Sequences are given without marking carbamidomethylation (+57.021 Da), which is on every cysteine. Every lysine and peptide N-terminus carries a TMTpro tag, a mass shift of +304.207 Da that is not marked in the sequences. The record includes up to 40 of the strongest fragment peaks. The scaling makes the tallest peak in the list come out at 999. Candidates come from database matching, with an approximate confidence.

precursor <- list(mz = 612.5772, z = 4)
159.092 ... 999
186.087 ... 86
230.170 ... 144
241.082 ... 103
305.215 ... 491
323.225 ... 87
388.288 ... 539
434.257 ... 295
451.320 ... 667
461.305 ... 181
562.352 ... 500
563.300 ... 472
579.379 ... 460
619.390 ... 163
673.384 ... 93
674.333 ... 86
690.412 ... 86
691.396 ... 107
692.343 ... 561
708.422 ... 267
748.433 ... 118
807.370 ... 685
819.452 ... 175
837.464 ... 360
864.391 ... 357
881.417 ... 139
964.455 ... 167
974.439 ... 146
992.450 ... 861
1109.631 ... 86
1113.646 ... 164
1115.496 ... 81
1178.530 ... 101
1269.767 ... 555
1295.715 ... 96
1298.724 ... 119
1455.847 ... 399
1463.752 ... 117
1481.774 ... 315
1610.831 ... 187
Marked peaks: 159.092 Imm-W; 992.450 b6; 807.370 b4; 451.320 y1; 692.343 b3; 1269.767 y5; 562.352 y2-NH3; 305.215 intact tag; 563.300 b2; 579.379 y2; 1455.847 y6; 837.464 y4; 864.391 b5; 434.257 b1; 708.422 y3; 1610.831 b8; 819.452 y4-H2O; 964.455 a6; 619.390 int(WK); 974.439 b6-H2O; 748.433 int(WKE); 691.396 y3-NH3; 1178.530 b7; 690.412 y3-H2O; 186.087 int(GQ); 674.333 b3-H2O
Putative peptide: EEEDGQWKEEQK
Conf.: firm
Runners-up: nothing close
Modified residues: only the fixed ones
Share of listed intensity explained: 81%
Protein match: Protein SEC13 homolog (Sec13, Q5XFW8)
Residues: 196-207
Residues the ladder does not order: none

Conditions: Species of origin: Rattus norvegicus. Conditions of this sample: material: hippocampus; time: young adult (8 weeks old at start); tmt mix: ethanol gavage and water gavage rats; fraction: 11. Digestion: trypsin. Which instrument? Q Exactive HF.